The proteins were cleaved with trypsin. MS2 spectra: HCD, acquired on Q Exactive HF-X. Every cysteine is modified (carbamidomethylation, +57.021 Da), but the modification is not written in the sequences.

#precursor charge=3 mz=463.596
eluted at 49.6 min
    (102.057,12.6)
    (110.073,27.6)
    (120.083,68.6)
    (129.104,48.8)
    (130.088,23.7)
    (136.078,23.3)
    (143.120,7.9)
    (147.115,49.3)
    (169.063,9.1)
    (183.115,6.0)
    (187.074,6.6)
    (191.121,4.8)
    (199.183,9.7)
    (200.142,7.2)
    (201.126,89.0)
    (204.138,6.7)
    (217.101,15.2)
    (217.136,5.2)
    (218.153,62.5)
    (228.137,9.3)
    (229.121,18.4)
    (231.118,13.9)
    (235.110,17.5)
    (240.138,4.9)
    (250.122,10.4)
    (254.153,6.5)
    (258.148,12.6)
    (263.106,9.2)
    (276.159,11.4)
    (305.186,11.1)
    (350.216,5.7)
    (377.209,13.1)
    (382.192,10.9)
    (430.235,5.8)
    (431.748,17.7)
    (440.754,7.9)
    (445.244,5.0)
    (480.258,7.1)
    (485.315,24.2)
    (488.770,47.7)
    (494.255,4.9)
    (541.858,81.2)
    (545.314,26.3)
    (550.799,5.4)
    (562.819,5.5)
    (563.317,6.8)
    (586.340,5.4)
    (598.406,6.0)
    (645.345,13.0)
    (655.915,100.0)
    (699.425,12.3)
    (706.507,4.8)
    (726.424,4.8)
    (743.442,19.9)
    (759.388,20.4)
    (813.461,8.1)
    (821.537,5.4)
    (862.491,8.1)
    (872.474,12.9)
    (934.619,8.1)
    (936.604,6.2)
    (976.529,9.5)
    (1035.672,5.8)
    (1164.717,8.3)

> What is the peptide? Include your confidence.
EGLLNYLRPDAK
Estimated confidence: 99%
Lower-ranked matches: n/a

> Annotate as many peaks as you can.
201.126 (y2-NH3), 218.153 (y2), 147.115 (y1), 129.104 (y1-H2O), 488.770 (y8++), 545.314 (y9++), 130.088 (y1-NH3), 136.078 (imm Y), 431.748 (y7++), 102.057 (a1), 699.425 (y6), 976.529 (y8), 169.063 (b2-H2O), 862.491 (y7), 200.142 (y2-H2O), 480.258 (y8-NH3++), 187.074 (b2), 430.235 (y4), 350.216 (y6++), 586.340 (y5)